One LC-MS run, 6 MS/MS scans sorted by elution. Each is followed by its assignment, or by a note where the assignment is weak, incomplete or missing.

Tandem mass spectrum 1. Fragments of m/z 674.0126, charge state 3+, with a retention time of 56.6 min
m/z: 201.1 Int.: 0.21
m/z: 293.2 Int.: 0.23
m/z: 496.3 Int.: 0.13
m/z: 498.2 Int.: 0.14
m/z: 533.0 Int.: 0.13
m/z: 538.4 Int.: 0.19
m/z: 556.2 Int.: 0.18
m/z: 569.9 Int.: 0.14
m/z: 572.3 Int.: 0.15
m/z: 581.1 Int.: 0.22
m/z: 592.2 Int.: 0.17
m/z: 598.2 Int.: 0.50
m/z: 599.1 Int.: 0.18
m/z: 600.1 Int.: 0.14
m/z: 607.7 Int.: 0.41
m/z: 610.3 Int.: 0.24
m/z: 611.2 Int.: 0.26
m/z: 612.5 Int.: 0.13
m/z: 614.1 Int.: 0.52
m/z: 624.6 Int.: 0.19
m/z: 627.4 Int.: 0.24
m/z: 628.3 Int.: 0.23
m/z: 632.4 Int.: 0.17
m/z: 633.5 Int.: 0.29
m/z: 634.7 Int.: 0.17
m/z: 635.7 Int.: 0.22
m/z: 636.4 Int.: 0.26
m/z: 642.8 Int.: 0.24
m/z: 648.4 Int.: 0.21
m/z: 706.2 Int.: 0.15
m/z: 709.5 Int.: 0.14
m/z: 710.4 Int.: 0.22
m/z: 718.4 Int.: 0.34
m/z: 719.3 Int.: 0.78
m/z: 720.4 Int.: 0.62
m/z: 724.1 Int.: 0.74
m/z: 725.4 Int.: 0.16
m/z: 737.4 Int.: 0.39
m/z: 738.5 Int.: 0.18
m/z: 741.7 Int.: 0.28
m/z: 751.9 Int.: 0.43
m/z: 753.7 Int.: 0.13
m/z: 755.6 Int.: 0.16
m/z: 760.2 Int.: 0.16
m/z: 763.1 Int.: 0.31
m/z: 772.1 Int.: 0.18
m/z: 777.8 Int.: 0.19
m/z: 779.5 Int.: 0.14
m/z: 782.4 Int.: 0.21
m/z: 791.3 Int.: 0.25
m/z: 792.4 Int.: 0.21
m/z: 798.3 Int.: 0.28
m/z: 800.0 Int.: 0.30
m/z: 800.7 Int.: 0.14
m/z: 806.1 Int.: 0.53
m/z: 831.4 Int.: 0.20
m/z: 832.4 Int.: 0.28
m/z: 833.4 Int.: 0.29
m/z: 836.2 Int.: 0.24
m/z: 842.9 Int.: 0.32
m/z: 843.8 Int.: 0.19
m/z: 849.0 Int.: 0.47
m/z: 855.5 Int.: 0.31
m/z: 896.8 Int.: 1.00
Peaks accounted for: y4 = 538.4 | y6 +AQ = 737.4 | y12++ = 724.1 | y15++ +SEE = 896.8 | y15+++ = 598.2 | b15++ = 855.5 | y7-H2O = 832.4 | y7-NH3 = 833.4 | b5-H2O = 556.2 | a2 = 201.1 | b7-NH3 or b14-H2O++ = 782.4 | y6 isotope = 738.5
Rank 1: DLSEEPKKENIAQVKEY
ID confidence: strong, 90%
Could also be: none found
PTMs: none
Mass error: -0.0 ppm
Explained intensity: 26%
Protein match: Fructose-bisphosphate aldolase (fba1, P36580)

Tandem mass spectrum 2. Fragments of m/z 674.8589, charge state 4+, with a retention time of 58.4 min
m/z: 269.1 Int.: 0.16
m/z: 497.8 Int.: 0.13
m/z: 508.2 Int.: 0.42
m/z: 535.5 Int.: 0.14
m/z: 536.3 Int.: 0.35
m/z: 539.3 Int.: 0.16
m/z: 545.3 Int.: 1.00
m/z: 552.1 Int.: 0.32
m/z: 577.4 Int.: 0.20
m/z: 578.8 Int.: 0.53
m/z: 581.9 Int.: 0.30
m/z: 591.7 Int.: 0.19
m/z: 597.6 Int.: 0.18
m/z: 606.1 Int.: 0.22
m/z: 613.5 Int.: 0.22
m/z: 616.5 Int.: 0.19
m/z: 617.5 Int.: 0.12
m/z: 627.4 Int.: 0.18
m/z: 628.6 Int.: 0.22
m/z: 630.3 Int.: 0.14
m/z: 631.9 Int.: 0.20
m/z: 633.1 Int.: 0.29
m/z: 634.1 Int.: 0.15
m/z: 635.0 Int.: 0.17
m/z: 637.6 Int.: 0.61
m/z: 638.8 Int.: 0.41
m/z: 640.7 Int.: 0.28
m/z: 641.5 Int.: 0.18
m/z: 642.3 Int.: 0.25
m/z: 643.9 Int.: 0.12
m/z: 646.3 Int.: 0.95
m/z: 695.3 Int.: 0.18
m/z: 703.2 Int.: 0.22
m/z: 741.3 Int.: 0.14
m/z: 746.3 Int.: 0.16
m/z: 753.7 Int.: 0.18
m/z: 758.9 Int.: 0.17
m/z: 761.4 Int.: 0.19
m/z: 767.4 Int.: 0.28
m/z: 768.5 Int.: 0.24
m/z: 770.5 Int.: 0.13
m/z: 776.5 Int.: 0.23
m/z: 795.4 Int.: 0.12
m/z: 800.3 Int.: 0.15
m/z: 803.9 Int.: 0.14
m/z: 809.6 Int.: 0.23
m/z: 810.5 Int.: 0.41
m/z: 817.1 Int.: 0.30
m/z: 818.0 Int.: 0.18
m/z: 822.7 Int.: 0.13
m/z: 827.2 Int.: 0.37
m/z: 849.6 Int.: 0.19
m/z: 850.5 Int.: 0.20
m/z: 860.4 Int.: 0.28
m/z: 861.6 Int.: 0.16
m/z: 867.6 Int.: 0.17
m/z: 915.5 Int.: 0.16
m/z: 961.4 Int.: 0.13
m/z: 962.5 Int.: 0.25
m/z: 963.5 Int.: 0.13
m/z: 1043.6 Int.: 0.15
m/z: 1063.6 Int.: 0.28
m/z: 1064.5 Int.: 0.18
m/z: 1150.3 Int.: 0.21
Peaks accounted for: y2 +HL = 269.1 | y5 +SEK = 613.5 | y6 +Y = 776.5 | y8 +GE = 962.5 | y9 +T = 1063.6 | y11++ +PL = 637.6 | y14++ +HKN = 827.2 | y14+++ = 552.1 | b4 = 508.2 | b7 +FIF = 915.5 | b8 +K = 1043.6 | b13++ = 817.1 | b13+++ = 545.3 | b14++ +T = 867.6 | b14+++ = 578.8 | b19++ = 1150.3 | y8 isotope = 963.5 | y9 isotope = 1064.5
Rank 1: DRVHFIFKHKNPLTGEYSEKHL picked at isotope +1
ID confidence: very strong, 99%
Could also be: none found
PTMs: none
Explained intensity: 36%
Protein match: Calnexin homolog (cal1, P36581)

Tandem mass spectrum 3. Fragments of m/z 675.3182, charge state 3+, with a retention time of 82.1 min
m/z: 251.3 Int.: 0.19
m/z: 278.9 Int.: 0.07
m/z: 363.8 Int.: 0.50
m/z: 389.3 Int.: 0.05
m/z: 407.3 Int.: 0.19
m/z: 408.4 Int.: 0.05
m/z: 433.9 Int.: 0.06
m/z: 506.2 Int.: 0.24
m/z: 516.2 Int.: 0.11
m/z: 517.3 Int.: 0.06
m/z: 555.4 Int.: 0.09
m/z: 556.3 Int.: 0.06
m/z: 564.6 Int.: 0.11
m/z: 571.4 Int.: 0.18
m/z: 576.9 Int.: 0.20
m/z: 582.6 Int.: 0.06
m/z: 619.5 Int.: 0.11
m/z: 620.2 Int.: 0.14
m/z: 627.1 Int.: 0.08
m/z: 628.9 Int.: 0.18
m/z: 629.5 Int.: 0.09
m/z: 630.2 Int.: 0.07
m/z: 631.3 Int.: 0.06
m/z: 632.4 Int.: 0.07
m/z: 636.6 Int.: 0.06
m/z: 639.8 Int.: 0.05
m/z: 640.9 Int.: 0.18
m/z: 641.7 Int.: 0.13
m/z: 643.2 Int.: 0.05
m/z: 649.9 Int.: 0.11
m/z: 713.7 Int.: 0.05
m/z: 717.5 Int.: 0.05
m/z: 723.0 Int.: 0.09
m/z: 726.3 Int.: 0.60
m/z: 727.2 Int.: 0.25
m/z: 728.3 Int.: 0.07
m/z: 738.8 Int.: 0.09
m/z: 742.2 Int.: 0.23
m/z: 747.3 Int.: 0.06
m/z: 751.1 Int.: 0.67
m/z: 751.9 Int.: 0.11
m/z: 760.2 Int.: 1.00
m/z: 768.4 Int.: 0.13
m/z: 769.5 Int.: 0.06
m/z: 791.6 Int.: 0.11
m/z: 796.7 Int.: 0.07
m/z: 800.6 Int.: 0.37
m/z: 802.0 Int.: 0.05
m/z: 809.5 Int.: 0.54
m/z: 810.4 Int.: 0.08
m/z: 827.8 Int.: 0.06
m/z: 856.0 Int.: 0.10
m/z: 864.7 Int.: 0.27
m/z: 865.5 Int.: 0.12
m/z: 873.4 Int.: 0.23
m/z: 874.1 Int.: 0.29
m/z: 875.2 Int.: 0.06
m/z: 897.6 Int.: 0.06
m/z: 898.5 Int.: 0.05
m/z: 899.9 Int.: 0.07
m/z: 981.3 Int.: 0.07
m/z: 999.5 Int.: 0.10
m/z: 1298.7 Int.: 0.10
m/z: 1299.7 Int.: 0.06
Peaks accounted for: y4 = 516.2 | y6 +PI = 726.3 | y6++ = 363.8 | y9 +N[+0.9840]GT = 999.5 | y10++ +K = 564.6 | y11++ +E = 628.9 | y13++ +YV = 760.2 | y14++ +V = 809.5 | y15++ +Q = 873.4 | b3 +DYQ = 407.3 | b4 +V = 506.2 | b6 +YV = 768.4 | b11 = 1298.7 | b11++ = 649.9 | y10-H2O++ = 555.4 | y14-H2O++ = 800.6 | b11-H2O++ = 640.9 | b3 isotope = 408.4 | y6 isotope = 727.2 | b6 isotope = 769.5 | b11 isotope = 1299.7
Rank 1: DYQVYVEKN[+0.9840]GTPISSWH
ID confidence: strong, 95%
Could also be: none found
PTMs: deamidation on N9
Mass error: +0.2 ppm
Explained intensity: 52%
Protein match: Inorganic pyrophosphatase (ppa1, P19117)

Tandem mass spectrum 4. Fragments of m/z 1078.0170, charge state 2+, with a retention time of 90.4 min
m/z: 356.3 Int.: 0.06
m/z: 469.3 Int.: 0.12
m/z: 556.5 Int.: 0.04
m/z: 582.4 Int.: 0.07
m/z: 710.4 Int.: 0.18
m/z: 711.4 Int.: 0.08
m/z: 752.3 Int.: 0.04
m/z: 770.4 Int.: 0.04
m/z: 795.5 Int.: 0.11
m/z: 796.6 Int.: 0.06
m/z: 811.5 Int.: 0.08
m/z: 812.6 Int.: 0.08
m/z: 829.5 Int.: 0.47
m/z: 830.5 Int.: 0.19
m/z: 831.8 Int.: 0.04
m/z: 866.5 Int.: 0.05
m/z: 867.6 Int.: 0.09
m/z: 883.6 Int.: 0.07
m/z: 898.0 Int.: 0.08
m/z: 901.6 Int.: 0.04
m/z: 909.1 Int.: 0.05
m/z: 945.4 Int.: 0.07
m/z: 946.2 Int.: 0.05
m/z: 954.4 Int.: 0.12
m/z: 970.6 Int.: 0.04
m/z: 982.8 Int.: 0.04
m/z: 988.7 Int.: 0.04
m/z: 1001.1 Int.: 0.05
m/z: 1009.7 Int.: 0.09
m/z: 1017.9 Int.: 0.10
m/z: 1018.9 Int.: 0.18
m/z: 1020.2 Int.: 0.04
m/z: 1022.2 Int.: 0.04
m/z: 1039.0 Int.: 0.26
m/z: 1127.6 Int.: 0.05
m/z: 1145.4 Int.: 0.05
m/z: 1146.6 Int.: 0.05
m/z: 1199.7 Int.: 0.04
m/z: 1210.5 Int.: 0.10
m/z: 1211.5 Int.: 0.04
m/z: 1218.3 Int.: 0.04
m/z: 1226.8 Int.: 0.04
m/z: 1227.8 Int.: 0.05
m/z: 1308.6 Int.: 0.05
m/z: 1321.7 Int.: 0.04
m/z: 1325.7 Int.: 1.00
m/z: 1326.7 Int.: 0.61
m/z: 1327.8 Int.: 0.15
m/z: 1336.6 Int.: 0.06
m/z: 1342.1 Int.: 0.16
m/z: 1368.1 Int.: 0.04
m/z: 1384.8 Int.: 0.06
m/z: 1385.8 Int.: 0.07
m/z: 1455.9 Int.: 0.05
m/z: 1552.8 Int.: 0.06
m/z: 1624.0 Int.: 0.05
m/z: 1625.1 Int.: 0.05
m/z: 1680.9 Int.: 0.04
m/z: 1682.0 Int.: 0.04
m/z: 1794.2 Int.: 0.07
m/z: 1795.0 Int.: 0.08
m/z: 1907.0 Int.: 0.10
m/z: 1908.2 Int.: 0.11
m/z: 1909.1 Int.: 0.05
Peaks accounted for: y7 = 829.5 | y13 = 1384.8 | y14 +A = 1455.9 | y16 +PA = 1624.0 | y20++ = 1020.2 | b8 = 770.4 | b13 = 1226.8 | b14 +V = 1325.7 | b17 +PEE = 1680.9 | b19 +LL = 1907.0 | y7-H2O = 811.5 | b8-H2O = 752.3 | b14-NH3 = 1308.6 | y16++ or y7-NH3 = 812.6 | b19++ or y19-H2O++ = 954.4 | y7 isotope = 830.5 | b14 isotope = 1326.7 | y16 isotope = 1625.1 | b17 isotope = 1682.0 | b19 isotope = 1908.2
Rank 1: DNDDAPAAGEAKAVPEELLQT picked at isotope +1
ID confidence: very strong, 99%
Could also be: none found
PTMs: none
Explained intensity: 50%
Protein match: Plasma membrane ATPase 1 (pma1, P09627)

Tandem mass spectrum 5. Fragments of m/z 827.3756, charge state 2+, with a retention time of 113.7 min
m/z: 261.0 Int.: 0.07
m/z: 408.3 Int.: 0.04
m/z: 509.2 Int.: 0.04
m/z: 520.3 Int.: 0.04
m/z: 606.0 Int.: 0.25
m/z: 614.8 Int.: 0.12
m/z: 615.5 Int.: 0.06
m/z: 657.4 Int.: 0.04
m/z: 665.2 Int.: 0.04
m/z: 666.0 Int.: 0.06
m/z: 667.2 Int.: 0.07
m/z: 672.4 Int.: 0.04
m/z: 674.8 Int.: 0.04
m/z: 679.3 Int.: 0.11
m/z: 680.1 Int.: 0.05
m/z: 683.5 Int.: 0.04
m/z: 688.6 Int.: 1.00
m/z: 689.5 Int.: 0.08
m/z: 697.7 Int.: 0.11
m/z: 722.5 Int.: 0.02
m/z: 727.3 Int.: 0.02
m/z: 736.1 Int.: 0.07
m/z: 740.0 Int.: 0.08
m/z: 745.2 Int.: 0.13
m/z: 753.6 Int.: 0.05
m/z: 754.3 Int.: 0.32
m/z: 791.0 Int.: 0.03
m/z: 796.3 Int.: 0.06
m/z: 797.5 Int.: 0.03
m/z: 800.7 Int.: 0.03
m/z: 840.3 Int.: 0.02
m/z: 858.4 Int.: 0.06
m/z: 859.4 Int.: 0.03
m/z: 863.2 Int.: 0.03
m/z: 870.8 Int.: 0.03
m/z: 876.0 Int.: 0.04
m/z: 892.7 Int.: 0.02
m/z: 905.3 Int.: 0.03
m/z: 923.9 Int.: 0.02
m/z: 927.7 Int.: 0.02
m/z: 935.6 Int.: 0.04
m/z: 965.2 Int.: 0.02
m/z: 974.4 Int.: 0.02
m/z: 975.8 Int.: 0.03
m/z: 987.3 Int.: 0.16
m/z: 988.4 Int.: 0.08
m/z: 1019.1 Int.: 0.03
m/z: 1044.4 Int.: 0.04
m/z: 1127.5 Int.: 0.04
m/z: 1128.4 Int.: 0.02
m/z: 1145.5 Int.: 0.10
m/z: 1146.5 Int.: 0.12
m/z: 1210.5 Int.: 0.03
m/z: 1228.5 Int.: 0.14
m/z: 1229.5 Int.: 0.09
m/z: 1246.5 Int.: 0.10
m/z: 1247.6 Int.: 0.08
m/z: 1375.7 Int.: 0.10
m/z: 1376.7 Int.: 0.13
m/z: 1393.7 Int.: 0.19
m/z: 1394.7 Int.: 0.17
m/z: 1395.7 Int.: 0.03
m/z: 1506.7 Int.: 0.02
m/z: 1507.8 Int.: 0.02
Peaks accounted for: y2 +IE = 261.0 | y3 +F = 408.3 | y4 +T = 509.2 | y7 +EGT = 796.3 | b6 = 858.4 | b7 +E = 987.3 | b8 +G = 1044.4 | b9 +T = 1145.5 | b10 +T = 1246.5 | b11 +F = 1393.7 | b11++ = 697.7 | b12 +I = 1506.7 | b12++ = 754.3 | b6-H2O = 840.3 | b9-H2O = 1127.5 | b10-H2O = 1228.5 | b10-H2O++ = 614.8 | b11-H2O = 1375.7 | b11-H2O++ = 688.6 | b6 isotope = 859.4 | b7 isotope = 988.4 | b9-H2O isotope = 1128.4 | b10-H2O isotope = 1229.5 | b10 isotope = 1247.6 | b11 isotope = 1394.7 | b12 isotope = 1507.8
Rank 1: [+42.0106]-DYLHTWEGTTFIE
ID confidence: moderate, 65%
Could also be: none found

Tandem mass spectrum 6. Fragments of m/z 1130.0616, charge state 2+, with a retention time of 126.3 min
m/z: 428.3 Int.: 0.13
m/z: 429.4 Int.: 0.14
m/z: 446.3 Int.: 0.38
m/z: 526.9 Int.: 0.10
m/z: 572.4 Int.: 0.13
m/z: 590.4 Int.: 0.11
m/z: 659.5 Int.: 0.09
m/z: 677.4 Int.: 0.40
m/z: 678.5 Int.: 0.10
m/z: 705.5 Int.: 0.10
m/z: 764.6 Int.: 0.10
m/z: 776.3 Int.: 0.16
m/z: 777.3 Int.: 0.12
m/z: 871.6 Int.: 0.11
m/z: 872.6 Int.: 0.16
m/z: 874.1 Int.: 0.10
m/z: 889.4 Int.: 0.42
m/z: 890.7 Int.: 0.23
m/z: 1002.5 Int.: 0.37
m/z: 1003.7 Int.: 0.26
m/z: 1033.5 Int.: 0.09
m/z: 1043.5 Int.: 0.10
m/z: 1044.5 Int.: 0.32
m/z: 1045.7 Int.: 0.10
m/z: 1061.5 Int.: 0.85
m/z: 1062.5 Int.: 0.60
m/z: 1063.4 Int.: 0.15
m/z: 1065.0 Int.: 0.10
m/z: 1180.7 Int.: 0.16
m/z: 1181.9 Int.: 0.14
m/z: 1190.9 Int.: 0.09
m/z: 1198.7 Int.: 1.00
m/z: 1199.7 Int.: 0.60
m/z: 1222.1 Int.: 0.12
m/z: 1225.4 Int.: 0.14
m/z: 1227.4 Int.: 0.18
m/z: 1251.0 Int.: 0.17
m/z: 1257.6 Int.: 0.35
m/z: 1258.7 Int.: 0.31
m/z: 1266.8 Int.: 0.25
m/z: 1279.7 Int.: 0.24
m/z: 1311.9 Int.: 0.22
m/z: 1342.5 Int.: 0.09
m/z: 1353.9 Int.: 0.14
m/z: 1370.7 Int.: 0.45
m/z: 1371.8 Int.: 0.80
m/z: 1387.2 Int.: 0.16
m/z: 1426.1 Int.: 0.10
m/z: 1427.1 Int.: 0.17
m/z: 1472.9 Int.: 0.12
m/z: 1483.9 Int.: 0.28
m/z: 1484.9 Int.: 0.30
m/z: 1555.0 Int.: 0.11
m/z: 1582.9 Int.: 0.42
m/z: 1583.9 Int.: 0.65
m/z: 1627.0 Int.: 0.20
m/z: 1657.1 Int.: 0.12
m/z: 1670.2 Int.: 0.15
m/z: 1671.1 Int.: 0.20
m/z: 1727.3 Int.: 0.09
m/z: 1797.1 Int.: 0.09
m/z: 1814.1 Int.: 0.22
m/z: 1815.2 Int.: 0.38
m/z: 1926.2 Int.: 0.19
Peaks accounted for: y4 = 446.3 | y6 +GS = 590.4 | y7 +S = 677.4 | y8 +V = 776.3 | y9 +L = 889.4 | y10 +I = 1002.5 | y12 +PV = 1198.7 | y13 +L = 1311.9 | y15 +EN = 1555.0 | b8 = 705.5 | b11 +ENL = 1061.5 | b13 +PV = 1257.6 | b14 +I = 1370.7 | b15 +L = 1483.9 | b16 +V = 1582.9 | b19 +SGS = 1814.1 | y4-H2O = 428.3 | y4-NH3 = 429.4 | y6-H2O = 572.4 | y9-NH3 = 872.6 | y12-H2O = 1180.7 | b11-H2O = 1043.5 | b11-NH3 = 1044.5 | a11 = 1033.5 | y7 isotope = 678.5 | y10 isotope = 1003.7 | b11-NH3 isotope = 1045.7 | b11 isotope = 1062.5 | y12 isotope = 1199.7 | b13 isotope = 1258.7 | b15 isotope = 1484.9
Rank 1: DGIGGAYAENLPVILVSGSPN[+0.9840]TN
ID confidence: weak, 55%
Could also be: DGIGGAYAENLPVILVSGSPNTN[+0.9840] (weak, 40%)
Positional isomers that this scan does not fully resolve.
Protein match: Probable pyruvate decarboxylase Pdc101 (pdc101, Q92345)

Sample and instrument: Derived from Schizosaccharomyces pombe OY26. Experimental condition: strain: oy26; material: whole cell lysate; extract: in-gel digest with AspN. Protein digestion was performed with Asp-N. Fragmentation was carried out by CID, with LTQ Orbitrap Elite as the instrument. Low-resolution MS/MS; allow 0.5 m/z on fragment masses.